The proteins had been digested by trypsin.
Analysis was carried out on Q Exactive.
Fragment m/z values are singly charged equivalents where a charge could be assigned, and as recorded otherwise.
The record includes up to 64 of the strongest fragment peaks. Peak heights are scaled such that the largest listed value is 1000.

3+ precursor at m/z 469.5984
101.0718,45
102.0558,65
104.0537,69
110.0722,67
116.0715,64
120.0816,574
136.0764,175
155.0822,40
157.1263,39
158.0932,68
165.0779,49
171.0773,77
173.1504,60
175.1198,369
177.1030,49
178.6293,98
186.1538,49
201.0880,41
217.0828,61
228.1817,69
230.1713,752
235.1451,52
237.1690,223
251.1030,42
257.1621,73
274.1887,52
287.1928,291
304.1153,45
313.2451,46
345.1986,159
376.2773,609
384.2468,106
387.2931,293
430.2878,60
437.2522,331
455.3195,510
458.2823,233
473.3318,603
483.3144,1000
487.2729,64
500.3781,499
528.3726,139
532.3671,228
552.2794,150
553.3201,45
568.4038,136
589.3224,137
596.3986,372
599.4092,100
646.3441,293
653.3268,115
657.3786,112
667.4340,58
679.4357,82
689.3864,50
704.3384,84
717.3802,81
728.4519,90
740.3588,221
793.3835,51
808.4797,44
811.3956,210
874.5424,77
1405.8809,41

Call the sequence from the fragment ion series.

In neutral form, the 3+ precursor at m/z 469.5984 has a mass of 1405.773 Da.

Beginning at water plus a proton (19.018), read the y ions from the C-terminus:
y1 175.1198: +156.1020 = R
y2 274.1887: +99.0689 = V
y3 437.2522: +163.0635 = Y
y4 552.2794: +115.0272 = D
y5 653.3268: +101.0474 = T
y6 740.3588: +87.0320 = S
y7 811.3956: +71.0368 = A
From the final y ion to the full peptide (MH+): 595.39 = residues not identified by this step

b ladder (N-terminus first), start = proton (1.007):
b1 287.1928: +286.1855 = G with the terminal +229.16
b2 384.2468: +97.0540 = P
b3 483.3144: +99.0676 = V
b4 596.3986: +113.0842 = L/I
b5 667.4340: +71.0354 = A

Spectrum assigned to [+229.1629]-GPVIASTDYVR (calc. 1405.777 Da). Telling L from I takes more than these masses.

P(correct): 0.99
Annotation:
- imm Y, 136.0764
- y1-NH3, 158.0932
- y1, 175.1198
- whole tag, 230.1713
- y2-NH3, 257.1621
- y2, 274.1887
- b1, 287.1928
- internal-STD, 304.1153
- b2, 384.2468
- y3, 437.2522
- a3, 455.3195
- b3, 483.3144
- y4, 552.2794
- a4, 568.4038
- b4, 596.3986
- y5, 653.3268
- b5, 667.4340
- y6, 740.3588
- y7-H2O, 793.3835
- y7, 811.3956